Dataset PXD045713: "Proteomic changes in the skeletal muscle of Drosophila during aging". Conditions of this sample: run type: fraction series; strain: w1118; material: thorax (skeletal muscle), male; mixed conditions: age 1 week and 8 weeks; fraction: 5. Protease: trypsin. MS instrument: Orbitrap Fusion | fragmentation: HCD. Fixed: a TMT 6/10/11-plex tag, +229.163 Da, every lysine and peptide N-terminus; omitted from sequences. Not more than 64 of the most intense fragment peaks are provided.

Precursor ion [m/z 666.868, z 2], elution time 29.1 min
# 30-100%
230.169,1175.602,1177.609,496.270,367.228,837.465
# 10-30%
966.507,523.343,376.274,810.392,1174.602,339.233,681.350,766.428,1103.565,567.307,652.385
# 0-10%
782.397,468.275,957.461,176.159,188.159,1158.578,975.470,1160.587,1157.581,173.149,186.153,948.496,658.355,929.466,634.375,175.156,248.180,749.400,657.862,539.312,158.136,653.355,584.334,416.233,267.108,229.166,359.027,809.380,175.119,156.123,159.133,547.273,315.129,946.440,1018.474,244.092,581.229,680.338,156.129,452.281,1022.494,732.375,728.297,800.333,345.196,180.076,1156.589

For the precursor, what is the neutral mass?
Multiplying (m/z − 1.00728) by 2 gives a neutral mass of 1331.721 Da.

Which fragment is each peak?
cleaved tag: 230.169
b2: 496.270
b1: 367.228
y5: 837.465
y6: 966.507
y2: 523.343
y1: 376.274
b5: 810.392
a1: 339.233
b4: 681.350
y4: 766.428
b3: 567.307
y3: 652.385
a5: 782.397
a2: 468.275
b6: 957.461
y6-H2O: 948.496
p-NH3(2+): 658.355
a6: 929.466
y3-H2O: 634.375
y4-NH3: 749.400
p-H2O(2+): 657.862
a3: 539.312
a4: 653.355
EAN internal: 315.129
NE internal: 244.092

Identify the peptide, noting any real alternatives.
  HEANEFK - 99%